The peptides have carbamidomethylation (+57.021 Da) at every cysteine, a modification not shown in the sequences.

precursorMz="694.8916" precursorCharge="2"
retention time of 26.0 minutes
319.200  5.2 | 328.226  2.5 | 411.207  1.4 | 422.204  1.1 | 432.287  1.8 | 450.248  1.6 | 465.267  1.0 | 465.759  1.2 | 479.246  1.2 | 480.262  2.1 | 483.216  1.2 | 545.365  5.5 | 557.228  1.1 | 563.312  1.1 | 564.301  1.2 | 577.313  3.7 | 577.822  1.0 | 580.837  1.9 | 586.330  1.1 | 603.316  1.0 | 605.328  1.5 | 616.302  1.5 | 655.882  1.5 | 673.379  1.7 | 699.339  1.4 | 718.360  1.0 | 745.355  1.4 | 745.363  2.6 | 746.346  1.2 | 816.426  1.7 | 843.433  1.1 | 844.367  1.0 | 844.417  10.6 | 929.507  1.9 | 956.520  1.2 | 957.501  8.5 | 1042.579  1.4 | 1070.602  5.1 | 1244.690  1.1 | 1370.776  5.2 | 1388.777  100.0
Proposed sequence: LDRDTSGVILTAK
P(correct): 99%
Runners-up: none
Molecular formula: C59H105N17O21; Theoretical neutral mass: 1387.7671 Da; Matched intensity: 80%; Backbone bonds with an ion: 6 of 12; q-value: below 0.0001; Protein: Ribosomal large subunit pseudouridine synthase C (CCNA_01343, A0A0H3C7P0); Neutral mass: 1387.769 Da; Order not fixed by the main ion series: L1-D2, R3-G7, A12-K13
Ions assigned:
- 319.20: y3
- 328.23: int(ILT)
- 432.29: y4
- 479.25: b9^2+
- 483.22: b4-NH3
- 545.37: y5
- 577.31: b11-H2O^2+
- 580.84: y11^2+
- 586.33: b11^2+
- 745.36: b7
- 816.43: a8
- 844.42: b8
- 929.51: a9
- 957.50: b9
- 1070.60: b10
- 1388.78: precursor

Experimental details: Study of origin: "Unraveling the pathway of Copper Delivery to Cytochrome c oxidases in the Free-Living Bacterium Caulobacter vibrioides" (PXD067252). The specimen is from Caulobacter vibrioides NA1000. Recorded for this sample: strain: NA1000; material: whole cells. Proteolysis: trypsin. Mass spectrometer: timsTOF Pro.